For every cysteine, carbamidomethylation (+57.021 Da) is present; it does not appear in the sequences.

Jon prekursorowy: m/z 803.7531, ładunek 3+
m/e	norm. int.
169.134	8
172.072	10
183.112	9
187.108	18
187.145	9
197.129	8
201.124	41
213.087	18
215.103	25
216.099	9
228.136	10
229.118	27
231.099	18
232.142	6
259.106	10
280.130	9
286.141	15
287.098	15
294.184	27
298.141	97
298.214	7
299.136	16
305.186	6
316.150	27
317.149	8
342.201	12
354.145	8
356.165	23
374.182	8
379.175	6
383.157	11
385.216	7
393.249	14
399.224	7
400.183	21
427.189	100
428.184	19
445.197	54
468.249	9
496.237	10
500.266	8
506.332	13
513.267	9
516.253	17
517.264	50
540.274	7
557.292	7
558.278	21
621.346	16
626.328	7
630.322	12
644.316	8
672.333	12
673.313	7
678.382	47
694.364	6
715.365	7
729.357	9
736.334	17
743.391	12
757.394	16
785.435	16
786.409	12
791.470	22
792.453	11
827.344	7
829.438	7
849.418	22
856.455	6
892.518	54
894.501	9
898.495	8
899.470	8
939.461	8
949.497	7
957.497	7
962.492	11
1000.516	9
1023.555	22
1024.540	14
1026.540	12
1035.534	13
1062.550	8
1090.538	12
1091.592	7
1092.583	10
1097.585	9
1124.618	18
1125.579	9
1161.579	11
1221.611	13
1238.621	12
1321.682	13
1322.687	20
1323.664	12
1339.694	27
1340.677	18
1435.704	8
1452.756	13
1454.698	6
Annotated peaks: 294.184 y2, 393.249 y3, 197.129 y3++, 506.332 y4, 678.382 y6, 791.470 y7, 892.518 y8, 1023.555 y9, 1124.618 y10, 1238.621 y11, 1339.694 y12, 1452.756 y13, 215.103 b2, 316.150 b3, 445.197 b4, 558.278 b5, 672.333 b6, 1221.611 y11-NH3, 1321.682 y12-H2O, 1322.687 y12-NH3, 298.141 b3-H2O, 427.189 b4-H2O, 540.274 b5-H2O, 827.344 b8-NH3, 187.108 a2, 172.072 int(NG), 183.112 int(VT-H2O), 201.124 int(VT), 213.087 int(TE-H2O), 216.099 int(TN), 228.136 int(LN), 229.118 int(DI), 231.099 int(TE), 286.141 int(GDI), 287.098 int(NGD), 342.201 int(DII), 399.224 int(GDII), 400.183 int(LNGD)
Possible sequences:
1) (fo)-SVTELNGDIITNTMTLGDIVFK (prob. 90%)
Monoisotopic mass: 2408.2145 Da
Explained intensity: 57%
Observed mass: 2408.237 Da

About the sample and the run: The sample material stems from Homo sapiens. Experimental condition: material: kidney biopsy, formalin-fixed paraffin-embedded; clinical group: focal segmental glomerulosclerosis (children). The enzyme used for digestion was trypsin. Instrument: Q Exactive HF, HCD.